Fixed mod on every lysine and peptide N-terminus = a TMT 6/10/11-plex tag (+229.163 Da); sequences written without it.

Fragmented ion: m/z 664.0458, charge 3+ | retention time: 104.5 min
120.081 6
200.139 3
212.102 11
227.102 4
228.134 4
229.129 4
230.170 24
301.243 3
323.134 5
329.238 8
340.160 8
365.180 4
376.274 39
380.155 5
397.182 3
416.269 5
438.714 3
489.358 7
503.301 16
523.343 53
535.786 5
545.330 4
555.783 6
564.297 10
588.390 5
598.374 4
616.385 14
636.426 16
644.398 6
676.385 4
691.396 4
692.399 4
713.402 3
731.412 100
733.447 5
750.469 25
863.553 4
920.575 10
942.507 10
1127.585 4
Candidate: VSSIDPNQGLNLFK
How sure: probable
Other contenders: -
Modified residues: only the fixed ones
Theoretical neutral mass: 1989.1301 Da
Error: -7.3 ppm
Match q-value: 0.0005
Stretches of unproven order: P6-N7
Assignments:
376.274	y1+
523.343	y2+
636.426	y3+
750.469	y4+
863.553	y5+
920.575	y6+
329.238	b1+
416.269	b2+
503.301	b3+
616.385	b4+
731.412	b5+
942.507	b7+
1127.585	b9+
733.447	y4-NH3+
598.374	b4-H2O+
713.402	b5-H2O+
301.243	a1+
588.390	a4+
200.139	internal LN-CO
212.102	internal PN
228.134	internal LN
340.160	internal PNQ
397.182	internal PNQG
120.081	Imm-F
230.170	intact tag

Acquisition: The sample comes from Drosophila melanogaster. Conditions of this sample: run type: fraction series; strain: w1118; material: thorax (skeletal muscle), male; mixed conditions: age 1 week and 8 weeks; fraction: 4. Digestion was done with trypsin. How were the spectra acquired? On Orbitrap Fusion, using HCD.